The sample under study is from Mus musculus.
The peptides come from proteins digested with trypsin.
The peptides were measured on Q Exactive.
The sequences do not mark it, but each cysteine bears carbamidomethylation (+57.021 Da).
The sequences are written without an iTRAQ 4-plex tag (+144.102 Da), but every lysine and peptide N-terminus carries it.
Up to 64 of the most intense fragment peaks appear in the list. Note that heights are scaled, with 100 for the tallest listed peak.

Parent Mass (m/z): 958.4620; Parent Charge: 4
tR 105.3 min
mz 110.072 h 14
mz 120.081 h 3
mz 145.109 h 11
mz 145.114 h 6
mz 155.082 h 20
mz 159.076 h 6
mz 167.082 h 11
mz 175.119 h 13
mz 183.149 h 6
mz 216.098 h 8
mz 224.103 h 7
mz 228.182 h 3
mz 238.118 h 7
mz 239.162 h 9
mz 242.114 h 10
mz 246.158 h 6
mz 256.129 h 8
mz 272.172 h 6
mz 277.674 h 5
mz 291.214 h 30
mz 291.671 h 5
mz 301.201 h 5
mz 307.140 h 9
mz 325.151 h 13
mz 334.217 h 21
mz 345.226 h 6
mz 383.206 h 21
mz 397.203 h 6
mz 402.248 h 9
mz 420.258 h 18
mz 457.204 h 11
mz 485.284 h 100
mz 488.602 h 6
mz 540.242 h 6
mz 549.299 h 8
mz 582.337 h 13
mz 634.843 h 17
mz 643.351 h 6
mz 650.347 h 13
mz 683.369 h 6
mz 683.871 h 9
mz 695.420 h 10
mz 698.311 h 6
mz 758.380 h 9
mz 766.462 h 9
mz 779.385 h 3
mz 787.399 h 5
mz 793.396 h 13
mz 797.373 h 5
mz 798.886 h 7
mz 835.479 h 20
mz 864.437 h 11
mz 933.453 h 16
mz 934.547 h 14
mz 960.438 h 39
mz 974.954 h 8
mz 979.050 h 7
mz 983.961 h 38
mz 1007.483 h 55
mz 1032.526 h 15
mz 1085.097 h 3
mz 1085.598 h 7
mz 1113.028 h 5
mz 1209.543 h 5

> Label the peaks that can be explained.
291.214,y1
420.258,y2
549.299,y3
650.347,y4
779.385,y5
1007.483,y7
1209.543,y9
798.886,y11^2
983.961,y15^2
246.158,b1
345.226,b2
402.248,b3
793.396,b6
864.437,b7
974.954,y15-H2O^2
485.284,b4-H3PO4
582.337,b5-H3PO4
695.420,b6-H3PO4
766.462,b7-H3PO4
933.453,b8-H2O
1032.526,b9-H2O
155.082,int PG
159.076,int AS
216.098,int TN
224.103,int PGS-H2O
242.114,int PGS
457.204,int PGSTN
643.351,int PGSEK
758.380,int PGSEKD
145.109,cleaved tag

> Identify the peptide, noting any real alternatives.
TVGT(ph)PIASVPGSTNTGTVPGSEKDSDPMETEEK
Match confidence: near certain, 99%

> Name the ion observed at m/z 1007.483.
The ion observed at m/z 1007.483 is y7. It represents the last 7 residues (PMETEEK), charge 1+.

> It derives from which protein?
26S proteasome non-ATPase regulatory subunit 1 (Psmd1, Q3TXS7), residues 270 to 302.

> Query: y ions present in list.
y1, y2, y3, y4, y5, y7, y9, y11 and y15.